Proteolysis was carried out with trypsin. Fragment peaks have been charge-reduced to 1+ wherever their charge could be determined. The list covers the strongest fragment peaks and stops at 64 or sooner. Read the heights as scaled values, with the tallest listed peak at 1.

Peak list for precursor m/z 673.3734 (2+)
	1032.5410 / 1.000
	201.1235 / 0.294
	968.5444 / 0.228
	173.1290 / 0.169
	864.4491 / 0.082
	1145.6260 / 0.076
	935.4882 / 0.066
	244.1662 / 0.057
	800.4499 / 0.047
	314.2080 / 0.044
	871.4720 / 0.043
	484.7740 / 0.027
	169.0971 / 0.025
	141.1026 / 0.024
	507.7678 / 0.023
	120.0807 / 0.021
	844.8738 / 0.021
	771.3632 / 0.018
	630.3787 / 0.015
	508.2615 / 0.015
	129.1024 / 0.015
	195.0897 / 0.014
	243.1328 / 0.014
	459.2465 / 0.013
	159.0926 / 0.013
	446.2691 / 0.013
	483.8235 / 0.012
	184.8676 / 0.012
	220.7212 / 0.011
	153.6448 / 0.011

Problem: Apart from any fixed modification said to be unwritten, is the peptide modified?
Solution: Yes. On the peptide: oxidation on M7.

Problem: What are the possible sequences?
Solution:
1. SLLPASM(ox)LATTPK (confidence 99%)

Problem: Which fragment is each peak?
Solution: 129.1024: y(1)-H2O | 141.1026: internal-PA-CO | 169.0971: internal-PA | 173.1290: a(2) | 201.1235: b(2) | 244.1662: y(2) | 314.2080: b(3) | 459.2465: y(9)-H2O^2+ | 507.7678: y(10)-H2O^2+ | 508.2615: y(10)-NH3^2+ | 630.3787: y(6) | 800.4499: y(8)-CH4SO | 864.4491: y(8) | 935.4882: y(9) | 968.5444: y(10)-CH4SO | 1032.5410: y(10) | 1145.6260: y(11)

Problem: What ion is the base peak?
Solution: The identity of the m/z 1032.5410 peak is y(10): the last 10 residues (PASMLATTPK), charge 1+.

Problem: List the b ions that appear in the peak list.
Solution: b2 and b3.

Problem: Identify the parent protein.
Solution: Pulmonary surfactant-associated protein B (LOC113497828, A0A7E5VYH6, Trichoplusia ni), residues 762 to 774.

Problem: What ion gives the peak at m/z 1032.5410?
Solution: m/z 1032.5410 is labelled y(10), which refers to the last 10 residues (PASMLATTPK), charge 1+.